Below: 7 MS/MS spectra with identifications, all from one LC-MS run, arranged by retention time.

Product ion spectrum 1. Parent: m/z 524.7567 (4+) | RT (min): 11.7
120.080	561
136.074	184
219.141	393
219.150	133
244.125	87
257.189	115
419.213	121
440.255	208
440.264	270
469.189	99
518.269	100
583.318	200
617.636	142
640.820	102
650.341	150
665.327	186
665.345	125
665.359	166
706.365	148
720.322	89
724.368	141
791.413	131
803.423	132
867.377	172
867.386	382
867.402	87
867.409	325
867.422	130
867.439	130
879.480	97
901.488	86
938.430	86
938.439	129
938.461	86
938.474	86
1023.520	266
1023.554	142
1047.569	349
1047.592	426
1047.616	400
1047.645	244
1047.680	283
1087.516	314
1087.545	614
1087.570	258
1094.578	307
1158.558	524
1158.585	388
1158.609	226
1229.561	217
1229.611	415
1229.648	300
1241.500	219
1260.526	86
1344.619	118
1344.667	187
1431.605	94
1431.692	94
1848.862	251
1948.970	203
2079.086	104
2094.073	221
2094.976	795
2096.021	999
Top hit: FVRFDSDAASQRM[+15.9949]EPRAP
Assignment confidence: strong, 90%
Also possible: n/a
Labelled peaks: 440.26 = y4, 1087.55 = y9, 1158.56 = y10, 1229.61 = y11, 1344.62 = y12, 1431.69 = y13, 1948.97 = y17, 665.35 = b5, 867.40 = b7, 938.44 = b8, 1094.58 = y10-CH4SO, 219.15 = a2, 2096.02 = prec, 518.27 = int VRFD, 120.08 = Imm-F

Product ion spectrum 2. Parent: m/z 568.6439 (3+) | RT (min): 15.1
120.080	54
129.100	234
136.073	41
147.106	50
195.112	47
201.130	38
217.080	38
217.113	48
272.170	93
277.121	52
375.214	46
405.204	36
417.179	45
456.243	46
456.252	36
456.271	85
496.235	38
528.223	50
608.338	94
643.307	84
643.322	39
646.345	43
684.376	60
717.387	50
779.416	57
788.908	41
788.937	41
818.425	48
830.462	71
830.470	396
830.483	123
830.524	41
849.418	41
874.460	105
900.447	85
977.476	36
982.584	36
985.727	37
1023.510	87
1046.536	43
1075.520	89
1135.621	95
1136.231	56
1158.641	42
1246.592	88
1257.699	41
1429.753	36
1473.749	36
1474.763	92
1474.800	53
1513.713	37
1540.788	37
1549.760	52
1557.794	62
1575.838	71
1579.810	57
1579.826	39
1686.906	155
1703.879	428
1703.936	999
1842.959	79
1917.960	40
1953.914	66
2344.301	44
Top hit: KTVESITDIRADIDK
Assignment confidence: very strong, 99%
Also possible: n/a
Labelled peaks: 375.21 = y3, 717.39 = y6, 830.47 = y7, 1046.54 = y9, 1474.76 = y13, 1575.84 = y14, 874.46 = b8, 1557.79 = b14, 779.42 = b14^2, 129.10 = y1-H2O, 1540.79 = b14-NH3

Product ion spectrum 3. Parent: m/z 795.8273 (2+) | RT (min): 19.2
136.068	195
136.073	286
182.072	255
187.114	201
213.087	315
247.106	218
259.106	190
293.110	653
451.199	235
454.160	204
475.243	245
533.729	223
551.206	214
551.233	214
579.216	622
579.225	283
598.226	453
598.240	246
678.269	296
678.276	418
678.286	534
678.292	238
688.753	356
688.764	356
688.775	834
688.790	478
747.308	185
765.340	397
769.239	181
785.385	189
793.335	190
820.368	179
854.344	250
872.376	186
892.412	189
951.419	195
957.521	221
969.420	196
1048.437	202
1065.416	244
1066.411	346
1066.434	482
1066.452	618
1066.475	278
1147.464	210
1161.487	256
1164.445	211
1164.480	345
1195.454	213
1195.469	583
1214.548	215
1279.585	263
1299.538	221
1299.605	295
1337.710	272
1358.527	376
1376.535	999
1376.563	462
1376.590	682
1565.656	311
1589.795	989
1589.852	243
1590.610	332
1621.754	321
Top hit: VDPDGDGHVSWDEY
Assignment confidence: strong, 90%
Also possible: n/a
Labelled peaks: 1164.45 = y10, 1376.54 = y12, 688.78 = y12^2, 793.34 = b8, 892.41 = b9, 293.11 = y2-H2O, 1358.53 = y12-H2O, 1147.46 = b11-H2O, 187.11 = a2, 136.07 = Imm-Y

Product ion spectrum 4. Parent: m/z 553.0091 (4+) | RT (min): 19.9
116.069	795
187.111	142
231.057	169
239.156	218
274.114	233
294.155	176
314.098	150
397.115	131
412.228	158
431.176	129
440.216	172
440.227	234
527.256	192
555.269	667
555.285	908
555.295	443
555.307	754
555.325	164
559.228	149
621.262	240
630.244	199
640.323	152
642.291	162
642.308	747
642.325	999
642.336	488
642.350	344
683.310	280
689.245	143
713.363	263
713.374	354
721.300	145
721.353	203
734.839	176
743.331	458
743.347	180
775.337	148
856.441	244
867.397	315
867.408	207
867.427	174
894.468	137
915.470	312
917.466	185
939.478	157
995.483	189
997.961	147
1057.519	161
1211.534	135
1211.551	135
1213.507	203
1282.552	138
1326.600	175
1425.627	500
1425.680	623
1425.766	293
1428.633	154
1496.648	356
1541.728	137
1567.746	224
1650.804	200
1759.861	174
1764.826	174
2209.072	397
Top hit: VDDTQFVRFDSDAASPRGEP
Assignment confidence: strong, 90%
Also possible: n/a
Labelled peaks: 116.07 = y1, 555.29 = y5, 642.33 = y6, 713.36 = y7, 1650.80 = y15, 997.96 = y18^2, 431.18 = b4, 559.23 = b5, 1425.63 = b12, 1496.65 = b13, 1567.75 = b14, 440.23 = y4-H2O, 743.35 = y14-H2O^2, 775.34 = b14-H2O^2, 867.40 = b16-H2O^2, 187.11 = a2, 412.23 = int ASPR

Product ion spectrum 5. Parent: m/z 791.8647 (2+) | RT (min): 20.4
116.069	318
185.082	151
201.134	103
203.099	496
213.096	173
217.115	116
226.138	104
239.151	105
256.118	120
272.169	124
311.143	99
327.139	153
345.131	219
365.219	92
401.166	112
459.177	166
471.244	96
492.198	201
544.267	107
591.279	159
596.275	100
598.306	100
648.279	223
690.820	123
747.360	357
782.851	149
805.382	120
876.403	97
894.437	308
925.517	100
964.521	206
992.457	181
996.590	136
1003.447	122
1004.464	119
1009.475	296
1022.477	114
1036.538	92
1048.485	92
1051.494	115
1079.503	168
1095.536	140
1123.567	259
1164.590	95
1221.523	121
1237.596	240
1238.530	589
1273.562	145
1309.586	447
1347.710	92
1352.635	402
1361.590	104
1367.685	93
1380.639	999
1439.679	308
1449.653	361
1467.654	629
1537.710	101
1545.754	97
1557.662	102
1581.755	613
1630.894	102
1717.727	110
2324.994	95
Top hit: DTQFVRFDNDAASP
Assignment confidence: very strong, 99%
Also possible: n/a
Labelled peaks: 116.07 = y1, 203.10 = y2, 992.46 = y9, 345.13 = b3, 492.20 = b4, 591.28 = b5, 747.36 = b6, 894.44 = b7, 1009.48 = b8, 1238.53 = b10, 1309.59 = b11, 1380.64 = b12, 690.82 = b12^2, 1467.65 = b13, 327.14 = b3-H2O, 876.40 = b7-H2O, 1221.52 = b10-NH3, 1449.65 = b13-H2O, 782.85 = prec-H2O^2

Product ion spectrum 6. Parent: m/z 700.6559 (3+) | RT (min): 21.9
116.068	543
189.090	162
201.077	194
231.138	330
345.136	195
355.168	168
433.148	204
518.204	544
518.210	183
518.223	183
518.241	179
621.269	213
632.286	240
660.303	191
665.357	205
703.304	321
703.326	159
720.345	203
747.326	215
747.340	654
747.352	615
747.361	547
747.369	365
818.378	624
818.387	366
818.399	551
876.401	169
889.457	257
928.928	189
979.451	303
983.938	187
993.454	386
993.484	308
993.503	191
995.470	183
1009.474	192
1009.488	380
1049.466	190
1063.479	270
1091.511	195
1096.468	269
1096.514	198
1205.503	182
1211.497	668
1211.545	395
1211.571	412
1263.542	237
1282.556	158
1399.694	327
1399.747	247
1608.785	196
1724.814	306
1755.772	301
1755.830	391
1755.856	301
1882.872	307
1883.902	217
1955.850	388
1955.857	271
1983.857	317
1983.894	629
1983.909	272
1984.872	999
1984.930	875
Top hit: DTQFVRFDSDAASQRMEP
Assignment confidence: very strong, 99%
Also possible: n/a
Labelled peaks: 116.07 = y1, 660.30 = y5, 747.34 = y6, 818.39 = y7, 889.46 = y8, 1091.51 = y10, 1608.79 = y14, 1755.83 = y15, 1883.90 = y16, 1984.93 = y17, 345.14 = b3, 747.37 = b6, 1009.47 = b8, 1096.51 = b9, 1211.55 = b10, 1282.56 = b11, 1724.81 = b15, 1984.87 = b17, 983.94 = b17-H2O^2, 189.09 = a2

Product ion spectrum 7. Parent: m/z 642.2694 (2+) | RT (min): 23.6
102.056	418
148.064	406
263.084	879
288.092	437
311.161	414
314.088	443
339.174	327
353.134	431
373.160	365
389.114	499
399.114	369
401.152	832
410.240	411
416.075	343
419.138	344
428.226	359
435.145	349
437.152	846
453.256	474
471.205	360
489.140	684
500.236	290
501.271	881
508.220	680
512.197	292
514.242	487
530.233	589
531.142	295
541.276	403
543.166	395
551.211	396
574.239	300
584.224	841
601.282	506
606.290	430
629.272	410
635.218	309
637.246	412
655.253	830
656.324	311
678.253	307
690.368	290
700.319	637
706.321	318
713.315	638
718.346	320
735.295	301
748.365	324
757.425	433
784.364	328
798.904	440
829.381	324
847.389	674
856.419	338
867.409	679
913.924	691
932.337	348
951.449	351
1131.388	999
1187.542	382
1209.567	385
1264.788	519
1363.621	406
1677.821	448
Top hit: EDGDLVAFSSDE
Assignment confidence: very strong, 99%
Also possible: n/a
Labelled peaks: 148.06 = y1, 263.08 = y2, 437.15 = y4, 584.22 = y5, 655.25 = y6, 867.41 = y8, 629.27 = b6, 700.32 = b7, 847.39 = b8, 419.14 = y4-H2O, 637.25 = y6-H2O, 399.11 = b4-H2O, 512.20 = b5-H2O, 829.38 = b8-H2O, 102.06 = a1, 601.28 = a6

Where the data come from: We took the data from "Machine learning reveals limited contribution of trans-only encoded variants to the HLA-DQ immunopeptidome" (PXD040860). Source organism: Homo sapiens. Conditions of this sample: run type: fraction series; strain: IHW09031; material: HLA-homozygous B lymphoblastoid cells; medium: RPMI with 15% fetal bovine serum and sodium pyruvate; extract: HLA-DQ-bound peptides (SPVL3 antibody affinity eluate); fraction: RP-HPLC fraction 20. These peptides were analyzed without prior protease digestion. MS instrument: TripleTOF 5600.